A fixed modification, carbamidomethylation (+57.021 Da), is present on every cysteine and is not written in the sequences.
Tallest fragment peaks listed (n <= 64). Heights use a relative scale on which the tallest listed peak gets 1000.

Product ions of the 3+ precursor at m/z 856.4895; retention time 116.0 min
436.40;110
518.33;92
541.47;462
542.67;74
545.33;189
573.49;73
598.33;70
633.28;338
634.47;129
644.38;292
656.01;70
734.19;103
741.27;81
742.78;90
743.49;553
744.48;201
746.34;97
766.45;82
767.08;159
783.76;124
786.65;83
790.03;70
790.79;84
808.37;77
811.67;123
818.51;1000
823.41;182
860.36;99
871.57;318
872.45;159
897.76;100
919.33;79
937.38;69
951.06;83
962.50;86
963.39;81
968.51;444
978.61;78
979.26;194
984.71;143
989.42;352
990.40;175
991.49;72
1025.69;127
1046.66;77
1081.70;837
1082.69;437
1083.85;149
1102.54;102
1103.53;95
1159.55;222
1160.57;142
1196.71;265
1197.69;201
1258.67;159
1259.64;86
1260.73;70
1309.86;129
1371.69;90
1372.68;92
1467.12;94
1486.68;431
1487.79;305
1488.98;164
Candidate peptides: {"DRFVDLNEIGVLDPLKVVRTGLV": "secure"}
Modifications: none
Chemical formula: C116H195N31O34
Monoisotopic mass: 2566.4483 Da
Precursor neutral mass: 2566.447 Da
Explained peaks:
545.33: y5
644.38: y6
743.49: y7
871.57: y8
436.40: y8^2
984.71: y9
1081.70: y10
541.47: y10^2
1196.71: y11
1309.86: y12
790.03: y15^2
968.51: y18^2
1025.69: y19^2
818.51: y22^3
518.33: b4
633.28: b5
746.34: b6
860.36: b7
989.42: b8
1102.54: b9
1159.55: b10
1258.67: b11
1371.69: b12
1486.68: b13
962.50: b17^2
634.47: b5 iso1
744.48: y7 iso1
872.45: y8 iso1
990.40: b8 iso1
1082.69: y10 iso1
1160.57: b10 iso1
1197.69: y11 iso1
1259.64: b11 iso1
1372.68: b12 iso1
1487.79: b13 iso1

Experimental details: The specimen is from Schizosaccharomyces pombe OY26. The sample: strain: oy26; material: whole cell lysate; extract: in-gel digest with AspN. The protease used was Asp-N. The fragmentation method was CID, and the measurements were made on LTQ Orbitrap Elite. The fragment scans are low resolution (about ±0.5 m/z).